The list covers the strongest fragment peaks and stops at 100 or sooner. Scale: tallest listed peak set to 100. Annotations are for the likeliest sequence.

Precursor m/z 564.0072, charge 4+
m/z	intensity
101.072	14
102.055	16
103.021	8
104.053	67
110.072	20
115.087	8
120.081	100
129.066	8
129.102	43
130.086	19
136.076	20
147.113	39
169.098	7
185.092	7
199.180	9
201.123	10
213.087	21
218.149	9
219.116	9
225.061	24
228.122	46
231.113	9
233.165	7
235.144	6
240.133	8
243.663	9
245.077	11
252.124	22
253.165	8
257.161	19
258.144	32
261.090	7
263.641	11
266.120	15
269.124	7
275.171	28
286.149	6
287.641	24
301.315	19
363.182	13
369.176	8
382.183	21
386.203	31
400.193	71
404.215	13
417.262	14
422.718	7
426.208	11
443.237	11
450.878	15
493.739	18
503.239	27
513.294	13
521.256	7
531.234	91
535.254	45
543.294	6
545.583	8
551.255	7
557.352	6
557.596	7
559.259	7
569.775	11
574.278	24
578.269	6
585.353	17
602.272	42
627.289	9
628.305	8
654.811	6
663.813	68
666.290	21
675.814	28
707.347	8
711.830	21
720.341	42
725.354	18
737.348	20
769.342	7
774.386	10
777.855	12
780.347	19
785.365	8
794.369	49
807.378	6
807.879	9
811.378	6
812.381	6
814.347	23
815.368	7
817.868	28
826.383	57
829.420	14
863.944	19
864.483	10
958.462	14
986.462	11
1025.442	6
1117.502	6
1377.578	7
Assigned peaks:
147.113,y1
275.171,y2
404.215,y3
535.254,y4
666.290,y5
720.341,y11^2
777.855,y12^2
826.383,y13^2
551.255,y13^3
286.149,b2
400.193,b3
531.234,b4
266.120,b4^2
602.272,b5
814.347,b7
663.813,b11^2
737.348,b12^2
794.369,b13^2
129.102,y1-H2O
130.086,y1-NH3
257.161,y2-H2O
258.144,y2-NH3
386.203,y3-H2O
711.830,y11-NH3^2
769.342,y12-NH3^2
817.868,y13-NH3^2
269.124,b2-NH3
382.183,b3-H2O
654.811,b11-H2O^2
785.365,b13-H2O^2
102.055,a1
503.239,a4
574.278,a5
169.098,internal-AP
185.092,internal-PD-CO
213.087,internal-PD
261.090,internal-ME
725.354,internal-PDLRQD
101.072,imm. Q
104.053,imm. M
120.081,imm. F
Suggested sequence: ERNMAPDLRQDFNMMEQK
Probability correct: 90%
Next best: none
Modifications: none
Elemental formula: C92H149N29O31S3
Precursor mass error: -6.2 ppm
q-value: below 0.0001
From protein: Alpha-adducin (Add1, Q9QYC0)
Protein positions: 38-55
Organism: Mus musculus
Observed mass: 2252.000 Da
Residues whose order the peaks leave open: E1-R2, L8-D11

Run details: The sample under study is from Mus musculus. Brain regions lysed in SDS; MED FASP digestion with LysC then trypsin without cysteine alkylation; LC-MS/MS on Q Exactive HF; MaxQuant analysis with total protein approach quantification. Conditions of this sample: strain: C57BL/10J; extract: SDS lysate, MED FASP LysC and trypsin digest. The proteins underwent trypsin digestion. Spectra from Q Exactive HF, fragmentation method HCD.